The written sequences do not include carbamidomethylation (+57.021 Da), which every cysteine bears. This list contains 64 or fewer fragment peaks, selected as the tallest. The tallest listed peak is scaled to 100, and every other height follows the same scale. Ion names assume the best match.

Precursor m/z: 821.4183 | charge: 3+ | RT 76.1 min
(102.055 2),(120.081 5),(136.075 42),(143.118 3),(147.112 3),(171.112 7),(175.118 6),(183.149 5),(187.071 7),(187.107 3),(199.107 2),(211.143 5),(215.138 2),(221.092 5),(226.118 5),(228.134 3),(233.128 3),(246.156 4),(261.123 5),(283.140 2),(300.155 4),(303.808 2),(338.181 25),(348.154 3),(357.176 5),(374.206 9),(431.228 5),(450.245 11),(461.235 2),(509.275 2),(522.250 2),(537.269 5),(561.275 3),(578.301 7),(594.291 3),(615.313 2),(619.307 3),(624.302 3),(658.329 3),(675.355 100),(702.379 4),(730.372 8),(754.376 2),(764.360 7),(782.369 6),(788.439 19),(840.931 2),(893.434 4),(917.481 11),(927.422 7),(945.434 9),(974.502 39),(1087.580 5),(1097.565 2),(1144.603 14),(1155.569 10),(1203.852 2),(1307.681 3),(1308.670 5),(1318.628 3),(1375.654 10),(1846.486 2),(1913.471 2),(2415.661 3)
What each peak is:
m/z 175.118: y1
m/z 246.156: y2
m/z 450.245: y4
m/z 578.301: y5
m/z 675.355: y6
m/z 338.181: y6^2
m/z 788.439: y7
m/z 917.481: y8
m/z 974.502: y9
m/z 1087.580: y10
m/z 1144.603: y11
m/z 1307.681: y12
m/z 840.931: y15^2
m/z 221.092: b2
m/z 782.369: b7
m/z 945.434: b8
m/z 1155.569: b10
m/z 1318.628: b11
m/z 1375.654: b12
m/z 561.275: y5-NH3
m/z 658.329: y6-NH3
m/z 764.360: b7-H2O
m/z 927.422: b8-H2O
m/z 754.376: a7
m/z 143.118: internal GL-CO
m/z 171.112: internal GL
m/z 183.149: internal PL-CO
m/z 187.071: internal GE
m/z 211.143: internal PL
m/z 226.118: internal PQ
m/z 228.134: internal GLG
m/z 233.128: internal PY-CO
m/z 261.123: internal PY
m/z 283.140: internal PQG
m/z 300.155: internal LGE
m/z 348.154: internal SPY
m/z 357.176: internal GLGE
m/z 374.206: internal PYL
m/z 431.228: internal PLYG
m/z 461.235: internal SPYL
m/z 537.269: internal PYLY
m/z 102.055: imm(E)
m/z 120.081: imm(F)
m/z 136.075: imm(Y)
Interpretation: YGTSPYLYPLYGLGELPQGFAR
Confidence: 99%
Mods: none
Precursor error: +0.5 ppm
Share of listed intensity explained: 88%
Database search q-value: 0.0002
From protein: Rab GDP dissociation inhibitor (LOC116301660, A0A6P8IIN4)
Precursor neutral mass: 2461.233 Da

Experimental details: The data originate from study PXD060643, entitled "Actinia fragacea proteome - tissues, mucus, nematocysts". Organism: Actinia fragacea. Protein cleavage by trypsin. Spectra were acquired on Q Exactive HF.